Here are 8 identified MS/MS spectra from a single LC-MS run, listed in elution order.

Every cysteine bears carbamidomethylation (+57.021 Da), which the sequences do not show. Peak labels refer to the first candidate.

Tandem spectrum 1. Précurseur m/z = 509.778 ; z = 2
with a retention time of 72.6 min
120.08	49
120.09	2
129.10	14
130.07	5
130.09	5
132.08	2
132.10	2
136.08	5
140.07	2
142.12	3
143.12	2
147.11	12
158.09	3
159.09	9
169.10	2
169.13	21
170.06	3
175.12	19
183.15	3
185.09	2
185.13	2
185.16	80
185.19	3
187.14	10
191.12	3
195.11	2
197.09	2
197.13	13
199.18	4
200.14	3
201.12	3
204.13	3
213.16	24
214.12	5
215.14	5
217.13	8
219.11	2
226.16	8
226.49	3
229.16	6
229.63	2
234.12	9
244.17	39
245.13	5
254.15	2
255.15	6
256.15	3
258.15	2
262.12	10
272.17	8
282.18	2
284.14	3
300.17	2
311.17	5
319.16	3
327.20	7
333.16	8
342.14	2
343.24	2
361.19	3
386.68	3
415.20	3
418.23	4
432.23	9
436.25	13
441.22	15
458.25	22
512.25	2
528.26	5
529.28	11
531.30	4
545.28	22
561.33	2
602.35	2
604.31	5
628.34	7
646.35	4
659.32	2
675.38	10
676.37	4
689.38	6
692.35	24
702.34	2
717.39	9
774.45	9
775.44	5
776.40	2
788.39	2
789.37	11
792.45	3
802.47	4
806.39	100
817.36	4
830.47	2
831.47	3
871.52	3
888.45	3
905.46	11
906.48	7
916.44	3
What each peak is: 175.12 -> y1 +R, 458.25 -> y3 +PW, 545.28 -> y4 +S, 692.35 -> y5 +F, 806.39 -> y6 +N, 905.46 -> y7 +V, 213.16 -> b2 +LV, 327.20 -> b3 +N, 158.09 -> y1-NH3, 441.22 -> y3-NH3, 528.26 -> y4-NH3, 788.39 -> y6-H2O, 789.37 -> y6-NH3, 185.16 -> a2, 185.09 -> internal SP, 214.12 -> internal VN, 234.12 -> internal NF-CO, 262.12 -> internal NF, 284.14 -> internal PW, 120.08 -> F immonium, 159.09 -> W immonium
Putative peptide: LVNFSPWR
Estimated probability: 99%
Elemental formula: C49H71N13O11; Backbone bonds with an ion: 6 of 7

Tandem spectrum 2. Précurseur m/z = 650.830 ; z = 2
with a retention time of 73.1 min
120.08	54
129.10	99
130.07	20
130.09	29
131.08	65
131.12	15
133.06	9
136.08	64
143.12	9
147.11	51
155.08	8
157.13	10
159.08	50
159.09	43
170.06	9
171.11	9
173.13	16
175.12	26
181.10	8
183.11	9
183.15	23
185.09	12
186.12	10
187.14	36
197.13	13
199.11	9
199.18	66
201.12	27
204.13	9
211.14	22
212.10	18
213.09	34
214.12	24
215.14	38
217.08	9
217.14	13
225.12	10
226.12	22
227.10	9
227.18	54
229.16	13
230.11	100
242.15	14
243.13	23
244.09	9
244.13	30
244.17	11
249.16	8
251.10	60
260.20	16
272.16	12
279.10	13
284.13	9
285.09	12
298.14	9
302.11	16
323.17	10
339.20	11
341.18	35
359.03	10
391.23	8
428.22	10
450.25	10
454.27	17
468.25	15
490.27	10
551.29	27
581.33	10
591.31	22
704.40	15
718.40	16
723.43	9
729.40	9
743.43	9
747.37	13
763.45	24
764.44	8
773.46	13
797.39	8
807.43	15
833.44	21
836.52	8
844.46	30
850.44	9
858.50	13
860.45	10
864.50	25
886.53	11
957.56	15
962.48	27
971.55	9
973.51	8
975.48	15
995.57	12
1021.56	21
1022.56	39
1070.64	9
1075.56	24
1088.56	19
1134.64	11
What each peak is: 175.12 -> y1 +R, 450.25 -> y4 +GFA, 551.29 -> y5 +T, 763.45 -> y7 +LV, 864.50 -> y8 +T, 1022.56 -> y10 +GT, 279.10 -> b2 +DY, 251.10 -> a2, 120.08 -> F immonium, 136.08 -> Y immonium
Putative peptide: DYGTTLVTGFAR
Estimated probability: 98%
Elemental formula: C58H89N15O19; Backbone bonds with an ion: 6 of 11

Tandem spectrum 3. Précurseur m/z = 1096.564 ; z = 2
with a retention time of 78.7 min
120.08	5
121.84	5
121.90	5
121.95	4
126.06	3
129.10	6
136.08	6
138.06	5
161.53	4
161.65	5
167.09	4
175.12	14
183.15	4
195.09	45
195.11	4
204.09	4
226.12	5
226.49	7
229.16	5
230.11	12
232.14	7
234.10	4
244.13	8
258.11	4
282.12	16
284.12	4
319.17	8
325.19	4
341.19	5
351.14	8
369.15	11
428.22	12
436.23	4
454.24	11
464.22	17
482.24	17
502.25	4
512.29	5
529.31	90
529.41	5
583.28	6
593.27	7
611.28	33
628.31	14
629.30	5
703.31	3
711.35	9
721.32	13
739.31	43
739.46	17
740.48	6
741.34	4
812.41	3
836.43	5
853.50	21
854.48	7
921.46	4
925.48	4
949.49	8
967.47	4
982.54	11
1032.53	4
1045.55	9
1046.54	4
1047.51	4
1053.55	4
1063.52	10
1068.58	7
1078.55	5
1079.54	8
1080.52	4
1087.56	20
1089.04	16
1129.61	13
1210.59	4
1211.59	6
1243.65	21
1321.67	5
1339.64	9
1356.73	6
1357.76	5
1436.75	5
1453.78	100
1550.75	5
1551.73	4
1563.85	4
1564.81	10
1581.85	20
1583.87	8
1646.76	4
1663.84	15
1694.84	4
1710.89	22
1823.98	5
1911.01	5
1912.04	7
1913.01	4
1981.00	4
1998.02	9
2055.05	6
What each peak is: 175.12 -> y1 +R, 232.14 -> y2 +G, 319.17 -> y3 +S, 529.31 -> y5 +PL, 853.50 -> y8 +NPI, 982.54 -> y9 +E, 1129.61 -> y10 +F, 1243.65 -> y11 +N, 1356.73 -> y12 +I, 1453.78 -> y13 +P, 1581.85 -> y14 +Q, 1710.89 -> y15 +E, 1823.98 -> y16 +I, 1911.01 -> y17 +S, 1998.02 -> y18 +S, 2055.05 -> y19 +G, 195.09 -> b2 +HG, 282.12 -> b3 +S, 369.15 -> b4 +S, 482.24 -> b5 +I, 611.28 -> b6 +E, 949.49 -> b9 +QPI, 1063.52 -> b10 +N, 1210.59 -> b11 +F, 1339.64 -> b12 +E, 1550.75 -> b14 +NP, 1663.84 -> b15 +I, 512.29 -> y5-NH3, 1436.75 -> y13-NH3, 1563.85 -> y14-H2O, 1564.81 -> y14-NH3, 1981.00 -> y18-NH3, 351.14 -> b4-H2O, 464.22 -> b5-H2O, 593.27 -> b6-H2O, 721.32 -> b7-H2O, 1646.76 -> b15-NH3, 167.09 -> a2, 454.24 -> a5, 583.28 -> a6, 1087.56 -> precursor-H2O 2+, 226.12 -> internal QP, 230.11 -> internal EQ-CO, 258.11 -> internal EQ, 325.19 -> internal PIN, 120.08 -> F immonium, 1211.59 -> b11 isotope
Putative peptide: HGSSIEQPINFENPIPLSGR
Estimated probability: 99%
Elemental formula: C96H150N28O31; Backbone bonds with an ion: 17 of 19; Source protein: Beta subunit of fatty acid synthetase (FAS1_2, A0ABP0B1J6)

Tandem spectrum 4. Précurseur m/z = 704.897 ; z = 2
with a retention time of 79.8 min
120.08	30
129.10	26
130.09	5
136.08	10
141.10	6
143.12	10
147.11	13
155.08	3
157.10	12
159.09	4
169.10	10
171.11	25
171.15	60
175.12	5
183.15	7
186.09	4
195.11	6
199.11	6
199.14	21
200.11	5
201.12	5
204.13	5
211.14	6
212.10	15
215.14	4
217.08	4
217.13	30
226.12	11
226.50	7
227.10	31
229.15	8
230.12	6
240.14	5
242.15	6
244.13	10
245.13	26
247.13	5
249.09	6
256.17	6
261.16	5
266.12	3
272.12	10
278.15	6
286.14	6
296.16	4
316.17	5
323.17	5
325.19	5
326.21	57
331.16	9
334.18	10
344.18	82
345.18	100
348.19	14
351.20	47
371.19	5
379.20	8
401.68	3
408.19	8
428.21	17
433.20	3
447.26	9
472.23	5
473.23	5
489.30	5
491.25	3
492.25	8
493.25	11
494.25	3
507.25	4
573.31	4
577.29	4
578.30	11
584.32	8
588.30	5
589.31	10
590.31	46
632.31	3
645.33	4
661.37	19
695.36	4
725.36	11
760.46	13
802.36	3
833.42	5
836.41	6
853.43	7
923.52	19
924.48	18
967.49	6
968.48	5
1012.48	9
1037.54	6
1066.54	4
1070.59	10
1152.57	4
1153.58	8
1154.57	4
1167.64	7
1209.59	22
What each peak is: 147.11 -> y1 +K, 204.13 -> y2 +G, 489.30 -> y5 +TAL, 760.46 -> y8 +VTA, 923.52 -> y9 +Y, 1070.59 -> y10 +F, 1167.64 -> y11 +P, 584.32 -> y11 2+, 171.11 -> b2 +VA, 242.15 -> b3 +A, 129.10 -> y1-H2O, 130.09 -> y1-NH3, 143.12 -> a2, 120.08 -> F immonium, 136.08 -> Y immonium
Putative peptide: VAAPFYVTATALGK
Estimated probability: 90%
Elemental formula: C67H105N15O18; Backbone bonds with an ion: 8 of 13

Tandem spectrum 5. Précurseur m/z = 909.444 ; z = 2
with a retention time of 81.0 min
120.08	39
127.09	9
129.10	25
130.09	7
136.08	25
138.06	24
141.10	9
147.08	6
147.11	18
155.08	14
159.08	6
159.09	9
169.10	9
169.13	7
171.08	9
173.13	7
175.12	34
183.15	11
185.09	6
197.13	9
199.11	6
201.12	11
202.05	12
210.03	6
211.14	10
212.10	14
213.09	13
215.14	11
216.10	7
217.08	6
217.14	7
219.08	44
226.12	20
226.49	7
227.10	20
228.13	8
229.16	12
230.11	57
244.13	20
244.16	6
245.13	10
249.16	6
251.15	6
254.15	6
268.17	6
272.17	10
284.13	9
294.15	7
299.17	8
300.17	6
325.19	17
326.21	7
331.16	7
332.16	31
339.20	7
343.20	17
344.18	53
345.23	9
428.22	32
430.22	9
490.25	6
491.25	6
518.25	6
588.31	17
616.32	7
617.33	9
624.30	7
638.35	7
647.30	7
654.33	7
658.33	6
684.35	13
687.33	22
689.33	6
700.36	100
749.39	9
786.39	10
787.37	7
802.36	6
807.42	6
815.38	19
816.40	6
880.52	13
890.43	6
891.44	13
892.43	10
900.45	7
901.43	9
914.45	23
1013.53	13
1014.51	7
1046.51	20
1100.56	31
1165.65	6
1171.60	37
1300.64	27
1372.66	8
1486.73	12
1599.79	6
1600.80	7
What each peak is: 175.12 -> y1 +R, 345.23 -> y3 +GI, 700.36 -> y6 +PEE, 815.38 -> y7 +D, 914.45 -> y8 +V, 1013.53 -> y9 +V, 1100.56 -> y10 +S, 1171.60 -> y11 +A, 1300.64 -> y12 +E, 1486.73 -> y13 +W, 1599.79 -> y14 +L, 219.08 -> b2 +AM(ox), 332.16 -> b3 +L, 518.25 -> b4 +W, 647.30 -> b5 +E, 155.08 -> b2-CH4SO, 268.17 -> b3-CH4SO, 654.33 -> b6-CH4SO, 490.25 -> a4, 900.45 -> precursor-H2O 2+, 159.09 -> W immonium, 1600.80 -> y14 isotope
Putative peptide: AM(ox)LWEASVVDPEEGIR
Estimated probability: 99%
Elemental formula: C79H124N20O27S; Backbone bonds with an ion: 11 of 15

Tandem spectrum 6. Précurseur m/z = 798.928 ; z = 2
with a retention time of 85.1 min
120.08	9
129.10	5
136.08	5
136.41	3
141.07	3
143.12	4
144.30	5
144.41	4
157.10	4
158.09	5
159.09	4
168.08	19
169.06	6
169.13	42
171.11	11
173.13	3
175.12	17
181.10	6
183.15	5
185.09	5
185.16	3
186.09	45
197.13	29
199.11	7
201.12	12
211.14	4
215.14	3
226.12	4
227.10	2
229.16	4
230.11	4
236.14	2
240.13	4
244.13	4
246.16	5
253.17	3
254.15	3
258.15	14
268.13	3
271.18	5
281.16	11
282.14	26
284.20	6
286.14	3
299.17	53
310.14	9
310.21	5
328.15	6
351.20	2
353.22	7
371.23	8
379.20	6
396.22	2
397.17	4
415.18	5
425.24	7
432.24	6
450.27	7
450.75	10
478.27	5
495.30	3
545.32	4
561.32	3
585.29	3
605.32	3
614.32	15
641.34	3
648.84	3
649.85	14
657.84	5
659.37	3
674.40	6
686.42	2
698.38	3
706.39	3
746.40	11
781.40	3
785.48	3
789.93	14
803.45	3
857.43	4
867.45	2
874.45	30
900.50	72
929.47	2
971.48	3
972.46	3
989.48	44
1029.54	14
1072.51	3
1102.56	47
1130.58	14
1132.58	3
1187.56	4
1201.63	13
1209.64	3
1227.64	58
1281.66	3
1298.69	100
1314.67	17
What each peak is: 175.12 -> y1 +R, 246.16 -> y2 +A, 432.24 -> y3 +W, 545.32 -> y4 +L, 659.37 -> y5 +N, 746.40 -> y6 +S, 874.45 -> y7 +Q, 989.48 -> y8 +D, 1102.56 -> y9 +I, 1201.63 -> y10 +V, 1298.69 -> y11 +P, 649.85 -> y11 2+, 706.39 -> y12 2+ +L, 186.09 -> b2 +QG, 299.17 -> b3 +L, 396.22 -> b4 +P, 495.30 -> b5 +V, 857.43 -> y7-NH3, 972.46 -> y8-NH3, 1281.66 -> y11-NH3, 641.34 -> y11-NH3 2+, 168.08 -> b2-H2O, 169.06 -> b2-NH3, 281.16 -> b3-H2O, 282.14 -> b3-NH3, 379.20 -> b4-NH3, 158.09 -> a2, 271.18 -> a3, 789.93 -> precursor-H2O 2+, 143.12 -> internal GL-CO, 169.13 -> internal PV-CO, 171.11 -> internal GL, 183.15 -> internal LP-CO, 197.13 -> internal PV, 211.14 -> internal LP, 310.21 -> internal LPV, 425.24 -> internal PVID, 159.09 -> W immonium
Putative peptide: QGLPVIDQSNLWAR
Estimated probability: 99%
Elemental formula: C71H113N21O21; Backbone bonds with an ion: 12 of 13; Source protein: Translation initiation factor 5A-like N-terminal domain-containing protein (SEUCBS140593_003889, A0ABP0BIH4)

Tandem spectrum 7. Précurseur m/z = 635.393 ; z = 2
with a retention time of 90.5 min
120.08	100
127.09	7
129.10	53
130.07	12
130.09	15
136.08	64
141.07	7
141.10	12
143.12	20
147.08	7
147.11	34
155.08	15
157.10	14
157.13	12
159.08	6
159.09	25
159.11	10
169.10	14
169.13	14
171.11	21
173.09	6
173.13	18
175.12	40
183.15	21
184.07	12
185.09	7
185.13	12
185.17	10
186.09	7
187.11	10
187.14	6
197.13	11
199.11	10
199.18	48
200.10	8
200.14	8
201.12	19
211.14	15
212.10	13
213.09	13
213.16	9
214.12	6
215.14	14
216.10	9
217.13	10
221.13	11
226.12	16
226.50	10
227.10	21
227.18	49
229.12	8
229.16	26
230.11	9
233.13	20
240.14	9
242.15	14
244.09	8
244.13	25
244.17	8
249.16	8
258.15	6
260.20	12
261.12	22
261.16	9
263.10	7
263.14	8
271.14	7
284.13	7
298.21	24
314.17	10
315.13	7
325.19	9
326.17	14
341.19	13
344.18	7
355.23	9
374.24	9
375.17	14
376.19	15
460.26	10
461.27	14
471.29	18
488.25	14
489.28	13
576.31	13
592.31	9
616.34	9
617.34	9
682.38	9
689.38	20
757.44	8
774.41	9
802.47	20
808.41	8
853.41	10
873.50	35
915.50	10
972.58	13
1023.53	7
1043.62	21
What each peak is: 147.11 -> y1 +K, 461.27 -> y4 +NTV, 576.31 -> y5 +D, 689.38 -> y6 +L, 802.47 -> y7 +L, 873.50 -> y8 +A, 972.58 -> y9 +V, 1043.62 -> y10 +A, 227.18 -> b2 +LL, 298.21 -> b3 +A, 129.10 -> y1-H2O, 130.09 -> y1-NH3, 229.16 -> y2-NH3, 199.18 -> a2, 242.15 -> internal AVA, 355.23 -> internal LAVA
Putative peptide: LLAVALLDNTVK
Estimated probability: 99%
Elemental formula: C58H104N14O17; Backbone bonds with an ion: 8 of 11; Source protein: Beta transducin (DIP2, A0ABP0DZ36)

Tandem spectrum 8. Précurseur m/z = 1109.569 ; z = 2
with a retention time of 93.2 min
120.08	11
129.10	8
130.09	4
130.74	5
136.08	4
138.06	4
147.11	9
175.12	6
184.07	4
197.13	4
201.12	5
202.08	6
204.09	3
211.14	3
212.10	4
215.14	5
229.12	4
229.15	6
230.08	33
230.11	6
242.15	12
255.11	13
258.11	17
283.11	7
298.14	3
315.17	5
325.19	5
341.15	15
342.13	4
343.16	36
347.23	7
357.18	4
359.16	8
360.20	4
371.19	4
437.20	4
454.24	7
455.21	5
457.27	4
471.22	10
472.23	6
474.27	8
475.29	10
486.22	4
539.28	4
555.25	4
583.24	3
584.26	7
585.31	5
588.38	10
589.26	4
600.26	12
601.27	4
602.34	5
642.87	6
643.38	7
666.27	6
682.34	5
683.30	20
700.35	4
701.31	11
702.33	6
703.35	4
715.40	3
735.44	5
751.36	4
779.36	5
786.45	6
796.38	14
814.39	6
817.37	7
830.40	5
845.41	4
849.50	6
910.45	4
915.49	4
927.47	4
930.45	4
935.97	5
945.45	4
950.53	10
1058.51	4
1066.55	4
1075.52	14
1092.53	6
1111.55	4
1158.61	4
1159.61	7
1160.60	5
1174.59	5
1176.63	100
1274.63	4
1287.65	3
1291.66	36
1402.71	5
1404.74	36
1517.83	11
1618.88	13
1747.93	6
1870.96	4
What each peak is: 147.11 -> y1 +K, 347.23 -> y3 +SL, 475.29 -> y4 +Q, 588.38 -> y5 +L, 735.44 -> y6 +F, 950.53 -> y8 +TN, 1176.63 -> y10 +PE, 1291.66 -> y11 +D, 1404.74 -> y12 +L, 1517.83 -> y13 +I, 1618.88 -> y14 +T, 1747.93 -> y15 +E, 230.08 -> b2 +ND, 343.16 -> b3 +I, 471.22 -> b4 +Q, 600.26 -> b5 +E, 701.31 -> b6 +T, 814.39 -> b7 +I, 129.10 -> y1-H2O, 130.09 -> y1-NH3, 1158.61 -> y10-H2O, 1159.61 -> y10-NH3, 1274.63 -> y11-NH3, 583.24 -> b5-NH3, 683.30 -> b6-H2O, 796.38 -> b7-H2O, 910.45 -> b8-NH3, 202.08 -> a2, 315.17 -> a3, 197.13 -> internal TI-H2O, 201.12 -> internal SL, 215.14 -> internal TI, 229.12 -> internal DI, 230.11 -> internal QE-CO, 242.15 -> internal IQ, 258.11 -> internal QE, 341.15 -> internal QET-H2O, 342.13 -> internal DPE, 357.18 -> internal DIQ, 359.16 -> internal QET, 371.19 -> internal IQE, 457.27 -> internal ETIL, 486.22 -> internal DIQE, 589.26 -> internal PETNF, 120.08 -> F immonium
Putative peptide: NDIQETILDPETNFLQSLK
Estimated probability: 99%
Elemental formula: C97H156N24O35; Backbone bonds with an ion: 14 of 18; Source protein: Transcription factor iws1 (IWS1, A0ABP0D5A1)

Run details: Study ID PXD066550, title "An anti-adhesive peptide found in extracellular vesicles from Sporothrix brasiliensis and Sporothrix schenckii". The sample was sourced from Sporothrix sp. Protein digestion was performed with trypsin. Tandem mass spectra were obtained on Orbitrap Exploris 480 by means of HCD fragmentation.